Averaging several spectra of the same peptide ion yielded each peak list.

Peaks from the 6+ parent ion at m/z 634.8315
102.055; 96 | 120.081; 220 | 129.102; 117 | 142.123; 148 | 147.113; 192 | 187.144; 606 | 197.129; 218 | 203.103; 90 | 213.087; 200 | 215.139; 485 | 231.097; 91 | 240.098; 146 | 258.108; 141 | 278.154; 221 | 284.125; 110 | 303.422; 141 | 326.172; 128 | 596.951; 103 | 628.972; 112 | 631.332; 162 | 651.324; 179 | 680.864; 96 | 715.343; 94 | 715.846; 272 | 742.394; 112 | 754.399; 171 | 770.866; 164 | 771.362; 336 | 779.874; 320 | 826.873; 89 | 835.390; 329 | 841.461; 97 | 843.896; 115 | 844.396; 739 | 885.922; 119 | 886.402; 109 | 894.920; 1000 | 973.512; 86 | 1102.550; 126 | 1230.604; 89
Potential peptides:
1. ELEKLENSLGGIKDM(ox)GGLPDALFVIDADHEHIAIK [60%]
2. another sequence or form [40%]
Peaks accounted for:
147.113 y(1)
631.332 y(11)(2+)
680.864 y(12)(2+)
754.399 y(13)(2+)
742.394 b(6)
129.102 y(1)-18
102.055 a(1)
215.139 a(2)
120.081 imm F

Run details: Sample: Escherichia coli. Spectra were acquired by HCD fragmentation.